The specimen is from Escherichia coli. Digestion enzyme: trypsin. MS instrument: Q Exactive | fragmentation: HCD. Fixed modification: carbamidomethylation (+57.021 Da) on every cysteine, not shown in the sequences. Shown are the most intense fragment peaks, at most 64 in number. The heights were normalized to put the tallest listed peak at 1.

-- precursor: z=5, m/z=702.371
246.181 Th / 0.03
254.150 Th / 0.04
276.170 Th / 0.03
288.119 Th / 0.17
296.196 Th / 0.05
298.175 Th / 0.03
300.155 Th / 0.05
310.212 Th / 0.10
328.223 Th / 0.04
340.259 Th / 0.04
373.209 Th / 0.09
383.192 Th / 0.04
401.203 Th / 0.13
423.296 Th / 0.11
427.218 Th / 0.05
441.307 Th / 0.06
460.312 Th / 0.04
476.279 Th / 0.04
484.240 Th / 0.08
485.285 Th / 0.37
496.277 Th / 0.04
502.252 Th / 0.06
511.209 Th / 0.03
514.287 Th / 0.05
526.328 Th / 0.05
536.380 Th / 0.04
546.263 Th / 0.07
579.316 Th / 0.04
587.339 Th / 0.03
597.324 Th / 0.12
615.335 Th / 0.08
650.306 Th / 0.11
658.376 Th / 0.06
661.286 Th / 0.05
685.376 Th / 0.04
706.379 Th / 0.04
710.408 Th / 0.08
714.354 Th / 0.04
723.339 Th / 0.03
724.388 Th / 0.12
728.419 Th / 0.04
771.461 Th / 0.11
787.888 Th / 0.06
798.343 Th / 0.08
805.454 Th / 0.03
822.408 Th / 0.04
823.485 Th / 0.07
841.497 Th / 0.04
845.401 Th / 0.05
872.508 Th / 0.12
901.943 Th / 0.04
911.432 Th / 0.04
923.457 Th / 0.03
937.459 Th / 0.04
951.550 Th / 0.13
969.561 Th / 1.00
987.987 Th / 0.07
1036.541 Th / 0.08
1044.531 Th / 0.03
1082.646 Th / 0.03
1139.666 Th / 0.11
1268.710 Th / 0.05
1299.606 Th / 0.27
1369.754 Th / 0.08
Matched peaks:
* 1299.606 = y10
* 650.306 = y10(2+)
* 1036.541 = b10
* 798.343 = y6
* 546.263 = y4
* 987.987 = y16(2+)
* 787.888 = y12(2+)
* 661.286 = y5
* 296.196 = b3-H2O
* 845.401 = y13(2+)
* 937.459 = y15(2+)
* 901.943 = y14(2+)
* 911.432 = y7
* 714.354 = y11(2+)
* 1044.531 = y17(2+)
Call: ITVLVGHDSNIASLLTALDFKPYQLHDQNER
Confidence: 90%
Formula: C156H247N43O49
Calculated monoisotopic mass: 3506.8158 Da
Matched intensity: 20%
Bonds covered: 13 of 30
Measured neutral mass: 3506.819 Da
Order not shown by the fragments: I1-N10, I11-L14, P22-Q24, Q28-R31